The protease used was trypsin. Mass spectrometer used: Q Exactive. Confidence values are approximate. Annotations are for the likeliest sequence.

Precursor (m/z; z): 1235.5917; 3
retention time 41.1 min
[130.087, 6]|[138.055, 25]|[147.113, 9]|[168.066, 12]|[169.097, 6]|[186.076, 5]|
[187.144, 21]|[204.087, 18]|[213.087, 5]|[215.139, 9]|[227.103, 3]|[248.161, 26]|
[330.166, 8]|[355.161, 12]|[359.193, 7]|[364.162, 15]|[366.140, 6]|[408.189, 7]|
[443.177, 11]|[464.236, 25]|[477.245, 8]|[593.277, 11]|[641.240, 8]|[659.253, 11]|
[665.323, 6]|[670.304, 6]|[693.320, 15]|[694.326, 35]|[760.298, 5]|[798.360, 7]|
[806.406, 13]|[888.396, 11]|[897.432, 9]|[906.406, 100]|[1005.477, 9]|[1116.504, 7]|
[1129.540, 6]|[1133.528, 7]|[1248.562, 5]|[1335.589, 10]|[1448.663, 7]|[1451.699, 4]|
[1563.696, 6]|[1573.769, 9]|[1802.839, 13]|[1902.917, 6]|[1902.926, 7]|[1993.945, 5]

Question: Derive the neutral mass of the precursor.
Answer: By the relation M = (m/z − 1.00728) × 3, M is 3703.753 Da.

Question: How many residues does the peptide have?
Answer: Its length is 34 residues.

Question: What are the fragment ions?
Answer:
y1 +K 147.113
y2 +T 248.161
y4 +SE 464.236
y5 +E 593.277
y6 +T 694.326
y8 +PD 906.406
y9 +V 1005.477
y10 +Q 1133.528
y11 +D 1248.562
y12 +S 1335.589
y13 +L 1448.663
y14 +D 1563.696
y17 +PAA 1802.839
b2 +TL 215.139
b3 +D 330.166
b6 +PEH 693.320
b7 +L 806.406
b17 1902.926
y1-NH3 130.087
y3-H2O 359.193
y8-H2O 888.396
y10-NH3 1116.504
a2 187.144
a6 665.323
PA internal 169.097
DP internal 213.087
PE internal 227.103
PAAD internal 355.161
PEH internal 364.162
PDTE internal 443.177
PEHL internal 477.245
PDTESE internal 659.253

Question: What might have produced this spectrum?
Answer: TLDPEHLGQNGVQREEVPAADLSDQVPDTESETK [high]